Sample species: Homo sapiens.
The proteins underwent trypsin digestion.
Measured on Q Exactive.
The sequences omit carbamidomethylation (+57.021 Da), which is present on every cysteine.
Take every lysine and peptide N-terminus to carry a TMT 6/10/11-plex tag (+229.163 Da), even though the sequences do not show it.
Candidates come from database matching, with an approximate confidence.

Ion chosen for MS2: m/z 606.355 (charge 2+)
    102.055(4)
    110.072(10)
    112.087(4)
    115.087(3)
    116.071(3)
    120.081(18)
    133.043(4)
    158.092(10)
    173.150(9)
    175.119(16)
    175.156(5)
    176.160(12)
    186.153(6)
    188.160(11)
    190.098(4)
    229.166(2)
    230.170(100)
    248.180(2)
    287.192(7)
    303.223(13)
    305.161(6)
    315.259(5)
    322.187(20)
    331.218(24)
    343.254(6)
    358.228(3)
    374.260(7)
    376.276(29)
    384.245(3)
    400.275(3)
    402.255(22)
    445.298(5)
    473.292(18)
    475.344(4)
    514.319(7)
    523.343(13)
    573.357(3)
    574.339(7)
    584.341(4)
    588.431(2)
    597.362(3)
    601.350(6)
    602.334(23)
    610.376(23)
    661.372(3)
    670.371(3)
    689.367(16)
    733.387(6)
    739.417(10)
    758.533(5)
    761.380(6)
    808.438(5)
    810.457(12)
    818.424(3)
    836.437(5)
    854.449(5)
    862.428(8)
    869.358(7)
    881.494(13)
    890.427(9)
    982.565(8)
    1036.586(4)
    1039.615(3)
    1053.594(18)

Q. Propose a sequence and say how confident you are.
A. TAAESFK (very strong, 99%)

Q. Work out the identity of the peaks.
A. immonium E = 102.055; immonium F = 120.081; whole tag = 230.170; a1 = 303.223; b1 = 331.218; a2 = 374.260; y1 = 376.276; b2-H2O = 384.245; b2 = 402.255; a3 = 445.298; b3 = 473.292; y2 = 523.343; a4 = 574.339; b4 = 602.334; y3 = 610.376; a5 = 661.372; b5 = 689.367; y4 = 739.417; a6 = 808.438; y5 = 810.457; b6-H2O = 818.424; b6 = 836.437; y6 = 881.494

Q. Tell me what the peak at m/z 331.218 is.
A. The ion b1 gives the peak at m/z 331.218; it corresponds to the first residue (T), charge 1+.

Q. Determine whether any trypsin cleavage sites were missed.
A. Zero missed sites.